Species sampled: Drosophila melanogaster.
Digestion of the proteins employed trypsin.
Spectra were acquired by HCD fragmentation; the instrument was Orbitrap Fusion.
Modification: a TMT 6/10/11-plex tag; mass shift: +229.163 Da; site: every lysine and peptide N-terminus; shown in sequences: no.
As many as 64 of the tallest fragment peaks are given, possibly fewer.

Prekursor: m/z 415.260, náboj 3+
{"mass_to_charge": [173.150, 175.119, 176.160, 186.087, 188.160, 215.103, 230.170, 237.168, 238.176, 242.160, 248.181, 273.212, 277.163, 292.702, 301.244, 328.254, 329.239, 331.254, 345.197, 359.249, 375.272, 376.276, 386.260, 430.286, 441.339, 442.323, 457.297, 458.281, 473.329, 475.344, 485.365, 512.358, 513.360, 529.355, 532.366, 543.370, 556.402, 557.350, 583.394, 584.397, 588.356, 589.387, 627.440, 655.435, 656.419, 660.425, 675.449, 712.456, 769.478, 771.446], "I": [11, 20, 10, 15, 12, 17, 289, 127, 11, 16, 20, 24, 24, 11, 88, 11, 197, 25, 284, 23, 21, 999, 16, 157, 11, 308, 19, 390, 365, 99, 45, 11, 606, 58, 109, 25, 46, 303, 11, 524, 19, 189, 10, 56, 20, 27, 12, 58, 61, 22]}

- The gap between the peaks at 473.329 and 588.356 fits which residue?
  A difference of 115.027 is observed; it matches aspartate (D), residue mass 115.027.

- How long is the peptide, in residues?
  A total of 7 residues.

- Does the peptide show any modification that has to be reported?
  Modifications to report: none.

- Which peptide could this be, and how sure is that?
    DIVVDPK | 99%

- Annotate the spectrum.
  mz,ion
376.276,y1
458.281,b2
473.329,y2
557.350,b3
230.170,intact tag
345.197,b1
430.286,a2
237.168,y2²⁺
529.355,a3
359.249,y1-NH3
771.446,b5
656.419,b4
588.356,y3
215.103,int VD

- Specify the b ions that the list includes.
  b1, b2, b3, b4 and b5.

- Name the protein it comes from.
  Protein 4.1 homolog (cora, Q9V8R9), residues 1119 to 1125.

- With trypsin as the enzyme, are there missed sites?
  No site was missed.

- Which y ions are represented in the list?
  y1, y2 and y3.